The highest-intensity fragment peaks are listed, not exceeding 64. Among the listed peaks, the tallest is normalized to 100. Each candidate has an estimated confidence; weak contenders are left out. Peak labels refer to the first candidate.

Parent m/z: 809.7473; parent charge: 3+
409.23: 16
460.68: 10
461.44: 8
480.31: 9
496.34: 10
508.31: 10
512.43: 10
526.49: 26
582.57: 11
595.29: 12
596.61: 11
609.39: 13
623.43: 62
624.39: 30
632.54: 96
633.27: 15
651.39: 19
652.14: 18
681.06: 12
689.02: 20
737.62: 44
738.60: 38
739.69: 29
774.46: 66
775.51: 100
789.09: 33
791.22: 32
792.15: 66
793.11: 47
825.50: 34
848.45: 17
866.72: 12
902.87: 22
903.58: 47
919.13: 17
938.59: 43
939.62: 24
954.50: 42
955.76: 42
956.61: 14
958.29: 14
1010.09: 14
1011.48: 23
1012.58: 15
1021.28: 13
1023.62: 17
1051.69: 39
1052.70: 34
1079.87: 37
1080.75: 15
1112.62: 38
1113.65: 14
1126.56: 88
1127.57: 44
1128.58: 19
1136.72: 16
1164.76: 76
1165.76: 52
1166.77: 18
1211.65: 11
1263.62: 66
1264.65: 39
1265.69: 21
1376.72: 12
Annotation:
m/z 409.23: y3 +SFR
m/z 623.43: y5 +TI
m/z 825.50: y7 +SD
m/z 954.50: y8 +E
m/z 1126.56: y9 +D[+57.0215]
m/z 1263.62: y10 +H
m/z 632.54: y10 2+
m/z 1376.72: y11 +I
m/z 689.02: y11 2+
m/z 1079.87: y18 2+
m/z 496.34: b4
m/z 938.59: b8
m/z 1051.69: b9 +I
m/z 526.49: b9 2+
m/z 1164.76: b10 +I
m/z 651.39: b11 2+ +H
m/z 737.62: b12 2+ +D[+57.0215]
m/z 1010.09: b17 2+
m/z 902.87: y15 2+ or b15 2+
m/z 939.62: b8 M+1
m/z 1127.57: y9 M+1
m/z 1165.76: b10 M+1
m/z 1264.65: y10 M+1
Peptide matches:
#1 LRPEQLSNIIHD[+57.0215]ESDTISFR: 0.40
#2 LRPEQLSNIIHDE[+57.0215]SDTISFR: 0.35
Observed mass: 2426.220 Da

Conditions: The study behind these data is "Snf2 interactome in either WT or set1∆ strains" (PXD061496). The material is from Saccharomyces cerevisiae. Recorded for this sample: material: Snf2-GFP affinity purification; extract: GFP nanobody pull-down, in-gel trypsin digest. enzyme=trypsin. The mass spectrometer used for acquisition was Orbitrap Fusion. The fragment scans are low resolution (about ±0.5 m/z).